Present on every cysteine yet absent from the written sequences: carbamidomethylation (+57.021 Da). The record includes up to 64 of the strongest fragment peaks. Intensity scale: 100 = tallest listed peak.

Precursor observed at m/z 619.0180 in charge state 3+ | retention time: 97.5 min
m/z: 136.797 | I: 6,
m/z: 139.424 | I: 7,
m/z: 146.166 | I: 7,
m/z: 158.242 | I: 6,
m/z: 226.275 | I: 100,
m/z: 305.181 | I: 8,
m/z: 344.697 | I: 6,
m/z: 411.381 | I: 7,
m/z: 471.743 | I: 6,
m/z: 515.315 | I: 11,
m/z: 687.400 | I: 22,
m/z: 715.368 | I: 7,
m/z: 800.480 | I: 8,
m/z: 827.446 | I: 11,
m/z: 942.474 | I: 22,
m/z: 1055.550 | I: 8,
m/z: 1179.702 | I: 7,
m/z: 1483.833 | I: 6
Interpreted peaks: 305.181 (y3), 515.315 (y5), 687.400 (y7), 800.480 (y8), 827.446 (b7), 942.474 (b8), 471.743 (b8(2+)), 1055.550 (b9)
Plausible peptides:
* VEDKEILDLLATPISAK - probable, 90%
Modified residues: none | Monoisotopic mass: 1854.0350 Da | Bonds covered: 6 of 16 | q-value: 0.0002 | From protein: Peptidase M24 domain-containing protein (CHLRE_13g604650v5, A8JAW4) | Residues: 353-369 | Species: Chlamydomonas reinhardtii | Precursor neutral mass: 1854.032 Da | Order not shown by the fragments: V1-L7, A11-T12, P13-I14, S15-K17

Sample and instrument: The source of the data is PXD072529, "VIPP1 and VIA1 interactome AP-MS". Organisms in this study: Synechocystis sp. PCC 6803 and Chlamydomonas reinhardtii. Experimental condition: extract: co-immunoprecipitation eluate, in-gel trypsin digest. Digestion protease: trypsin. These are HCD spectra.